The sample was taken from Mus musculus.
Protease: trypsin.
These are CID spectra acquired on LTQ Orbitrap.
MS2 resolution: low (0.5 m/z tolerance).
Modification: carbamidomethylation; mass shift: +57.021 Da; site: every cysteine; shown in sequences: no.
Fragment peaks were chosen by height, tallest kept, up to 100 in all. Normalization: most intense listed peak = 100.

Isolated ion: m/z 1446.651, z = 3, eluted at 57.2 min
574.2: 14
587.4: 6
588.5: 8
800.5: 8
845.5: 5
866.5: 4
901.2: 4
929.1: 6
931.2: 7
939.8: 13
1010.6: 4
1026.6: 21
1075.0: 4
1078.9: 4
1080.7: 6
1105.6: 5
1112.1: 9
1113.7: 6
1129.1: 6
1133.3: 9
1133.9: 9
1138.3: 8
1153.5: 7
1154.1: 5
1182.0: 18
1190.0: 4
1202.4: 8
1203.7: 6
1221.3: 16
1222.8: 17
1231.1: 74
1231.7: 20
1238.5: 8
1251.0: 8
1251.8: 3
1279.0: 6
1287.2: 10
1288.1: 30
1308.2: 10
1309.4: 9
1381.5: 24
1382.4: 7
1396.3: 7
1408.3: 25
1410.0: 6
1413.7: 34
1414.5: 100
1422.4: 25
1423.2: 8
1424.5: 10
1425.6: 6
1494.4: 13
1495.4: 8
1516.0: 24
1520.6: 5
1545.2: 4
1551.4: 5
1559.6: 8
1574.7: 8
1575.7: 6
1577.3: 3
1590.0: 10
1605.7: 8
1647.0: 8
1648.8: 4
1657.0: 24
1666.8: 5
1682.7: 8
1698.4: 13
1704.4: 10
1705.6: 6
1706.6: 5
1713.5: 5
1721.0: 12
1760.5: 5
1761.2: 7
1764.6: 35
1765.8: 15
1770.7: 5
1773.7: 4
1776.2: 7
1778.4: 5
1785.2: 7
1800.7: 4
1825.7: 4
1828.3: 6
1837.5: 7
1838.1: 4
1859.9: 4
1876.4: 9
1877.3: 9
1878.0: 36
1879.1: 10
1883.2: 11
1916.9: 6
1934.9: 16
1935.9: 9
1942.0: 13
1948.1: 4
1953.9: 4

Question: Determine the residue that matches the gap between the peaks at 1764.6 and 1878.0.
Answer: Observed 113.4, residue mass 113.1, matched to leucine or isoleucine (L/I).

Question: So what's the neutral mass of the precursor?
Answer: 4336.931 Da, from (m/z − 1.00728) × 3.

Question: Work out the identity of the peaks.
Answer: {"y21^2+": 1231.1, "b17": 1878.0, "b16": 1764.6, "b28^2+": 1516.0, "y29^2+": 1657.0, "b9": 1026.6, "y21-H3PO4^2+": 1182.0, "b18": 1934.9, "b16 iso1": 1765.8, "b5": 574.2, "y12": 1494.4, "b17^2+": 939.8, "b31-H3PO4^2+": 1698.4, "y31-H3PO4^2+": 1721.0, "y33^2+ or y34-H3PO4^2+": 1883.2, "y10": 1308.2, "b17 iso1": 1879.1, "b13": 1424.5, "y10 iso1": 1309.4, "b18 iso1": 1935.9, "b33^2+": 1876.4, "y20^2+": 1202.4, "b21^2+": 1138.3, "b30^2+": 1682.7, "y12 iso1": 1495.4, "y22-H3PO4^2+": 1238.5, "b7": 800.5, "b23^2+": 1251.0, "y32-H3PO4^2+": 1785.2, "y20-H3PO4^2+": 1153.5, "y12-H3PO4": 1396.3, "y15": 1837.5, "b18-H2O": 1916.9, "b13 iso1": 1425.6, "y5": 587.4, "b17-H2O": 1859.9, "b15-NH3": 1648.8}

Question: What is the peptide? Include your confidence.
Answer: {"AFQKVPELLGPEDQLVLGPDQPEDEVGES(+79.97)S(+79.97)EEEPVESR": "85%", "AFQKVPELLGPEDQLVLGPDQPEDEVGESS(+79.97)EEEPVES(+79.97)R": "10%"}
The fragments leave the site open.

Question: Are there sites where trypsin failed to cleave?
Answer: The number of missed sites is 1: after K4.

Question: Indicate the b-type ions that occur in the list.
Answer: b5, b7, b9, b13, b16, b17, b18, b21, b23, b28, b30 and b33.

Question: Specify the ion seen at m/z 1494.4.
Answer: That's y12 at m/z 1494.4, in other words the last 12 residues (GESSEEEPVESR), charge 1+.

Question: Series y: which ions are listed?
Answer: y5, y10, y12, y15, y20, y21 and y29.